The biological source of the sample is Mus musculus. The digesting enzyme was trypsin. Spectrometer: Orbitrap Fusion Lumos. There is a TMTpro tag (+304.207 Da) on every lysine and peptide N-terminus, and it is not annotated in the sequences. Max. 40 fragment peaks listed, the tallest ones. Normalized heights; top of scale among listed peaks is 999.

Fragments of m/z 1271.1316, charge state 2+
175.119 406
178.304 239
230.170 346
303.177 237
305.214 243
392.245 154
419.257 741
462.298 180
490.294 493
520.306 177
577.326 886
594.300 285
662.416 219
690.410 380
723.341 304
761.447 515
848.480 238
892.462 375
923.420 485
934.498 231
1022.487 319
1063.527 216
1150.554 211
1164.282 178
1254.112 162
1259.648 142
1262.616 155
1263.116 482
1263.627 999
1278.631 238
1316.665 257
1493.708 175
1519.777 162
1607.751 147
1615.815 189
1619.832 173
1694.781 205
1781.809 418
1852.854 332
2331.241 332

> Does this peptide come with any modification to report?
Modifications to report: none.

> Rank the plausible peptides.
NASLASSNNDLQVAEEQYQR - confident

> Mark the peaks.
175.119: y1
303.177: y2
305.214: tag ion
419.257: b1
462.298: a2
490.294: b2
577.326: b3
594.300: y4
662.416: a4
690.410: b4
723.341: y5
761.447: b5
848.480: b6
923.420: y7
1022.487: y8
1150.554: y9
1262.616: precursor-NH3++
1263.627: y10
1278.631: b10
1519.777: b12

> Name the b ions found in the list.
b1, b2, b3, b4, b5, b6, b10 and b12.